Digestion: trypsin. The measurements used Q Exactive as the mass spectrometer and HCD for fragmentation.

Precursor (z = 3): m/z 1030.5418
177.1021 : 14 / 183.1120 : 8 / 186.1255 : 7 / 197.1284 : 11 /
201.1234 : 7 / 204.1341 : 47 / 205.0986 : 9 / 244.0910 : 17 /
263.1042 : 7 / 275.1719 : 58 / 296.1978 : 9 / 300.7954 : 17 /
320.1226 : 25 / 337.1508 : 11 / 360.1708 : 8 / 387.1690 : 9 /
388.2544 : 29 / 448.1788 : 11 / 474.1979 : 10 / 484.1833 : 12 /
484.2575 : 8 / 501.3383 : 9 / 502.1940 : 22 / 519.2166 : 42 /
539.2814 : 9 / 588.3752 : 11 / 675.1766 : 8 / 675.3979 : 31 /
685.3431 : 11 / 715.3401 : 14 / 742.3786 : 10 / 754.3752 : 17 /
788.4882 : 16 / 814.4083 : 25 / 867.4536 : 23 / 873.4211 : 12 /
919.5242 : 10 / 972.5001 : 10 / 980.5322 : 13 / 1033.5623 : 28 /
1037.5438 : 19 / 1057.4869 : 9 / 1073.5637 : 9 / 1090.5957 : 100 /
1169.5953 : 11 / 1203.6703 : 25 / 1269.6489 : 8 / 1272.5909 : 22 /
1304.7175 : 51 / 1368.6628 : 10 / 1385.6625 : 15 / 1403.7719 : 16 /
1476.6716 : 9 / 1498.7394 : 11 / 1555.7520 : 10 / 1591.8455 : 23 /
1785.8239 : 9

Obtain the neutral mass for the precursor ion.
(m/z − 1.00728) × 3 = 3088.604 Da.

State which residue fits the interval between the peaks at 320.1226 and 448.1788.
The separation is 128.0562, consistent with glutamine (Q) at residue mass 128.0586.

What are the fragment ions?
177.1021 → a2
183.1120 → int(VT-H2O)
197.1284 → int(PV)
201.1234 → int(VT)
204.1341 → y2
205.0986 → b2
244.0910 → int(DQ)
275.1719 → y3
296.1978 → int(PVV)
320.1226 → b3
388.2544 → y4
448.1788 → b4
501.3383 → y5
502.1940 → b5-NH3
519.2166 → b5
539.2814 → int(PVVNE)
588.3752 → y6
675.3979 → y7
715.3401 → b7
788.4882 → y8
814.4083 → b8
919.5242 → y9
1033.5623 → y10
1057.4869 → b10
1073.5637 → y11-NH3
1090.5957 → y11
1203.6703 → y12
1272.5909 → b13
1304.7175 → y13
1368.6628 → b14-NH3
1385.6625 → b14
1403.7719 → y14
1498.7394 → b15
1555.7520 → b16
1591.8455 → y16

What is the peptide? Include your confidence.
1) GFDQAPVVNESGAILGMVTLGNMLSSLLAGK [0.99]